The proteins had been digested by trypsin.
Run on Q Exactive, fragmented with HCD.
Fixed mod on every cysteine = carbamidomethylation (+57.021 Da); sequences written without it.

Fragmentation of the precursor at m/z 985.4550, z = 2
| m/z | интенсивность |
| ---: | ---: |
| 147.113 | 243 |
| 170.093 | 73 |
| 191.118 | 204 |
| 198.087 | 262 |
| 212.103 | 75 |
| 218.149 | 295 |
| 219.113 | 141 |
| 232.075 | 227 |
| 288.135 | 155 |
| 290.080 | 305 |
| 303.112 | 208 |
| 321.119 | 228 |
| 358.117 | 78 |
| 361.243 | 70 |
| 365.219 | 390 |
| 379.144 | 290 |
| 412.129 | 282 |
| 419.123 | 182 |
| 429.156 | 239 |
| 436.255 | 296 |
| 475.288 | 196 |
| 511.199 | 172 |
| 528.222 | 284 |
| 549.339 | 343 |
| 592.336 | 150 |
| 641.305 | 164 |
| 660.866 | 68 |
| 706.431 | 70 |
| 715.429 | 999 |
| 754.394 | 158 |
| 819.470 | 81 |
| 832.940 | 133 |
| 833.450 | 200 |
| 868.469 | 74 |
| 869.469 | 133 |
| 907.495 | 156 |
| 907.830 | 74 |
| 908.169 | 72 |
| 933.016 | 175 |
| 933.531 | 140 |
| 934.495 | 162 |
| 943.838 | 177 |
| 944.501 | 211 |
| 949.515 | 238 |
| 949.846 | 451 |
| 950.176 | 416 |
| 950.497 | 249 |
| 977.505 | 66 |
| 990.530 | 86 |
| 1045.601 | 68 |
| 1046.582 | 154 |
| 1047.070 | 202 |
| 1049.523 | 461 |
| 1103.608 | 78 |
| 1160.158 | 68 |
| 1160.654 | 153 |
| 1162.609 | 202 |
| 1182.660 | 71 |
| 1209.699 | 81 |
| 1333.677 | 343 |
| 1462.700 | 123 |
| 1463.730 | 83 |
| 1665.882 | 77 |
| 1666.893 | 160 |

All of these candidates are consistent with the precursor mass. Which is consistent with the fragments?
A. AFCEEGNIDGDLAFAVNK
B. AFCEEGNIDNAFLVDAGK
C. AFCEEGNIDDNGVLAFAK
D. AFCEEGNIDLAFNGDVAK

C, namely AFCEEGNIDDNGVLAFAK. Matched ions (b and y): 8 for A, 8 for B, 13 for C and 9 for D.

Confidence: 0.99
What each peak is:
147.113 → y1
191.118 → a2
218.149 → y2
219.113 → b2
365.219 → y3
379.144 → b3
419.123 → int. CEE
436.255 → y4
549.339 → y5
819.470 → y8
934.495 → y9
1049.523 → y10
1162.609 → y11
1333.677 → y13
1462.700 → y14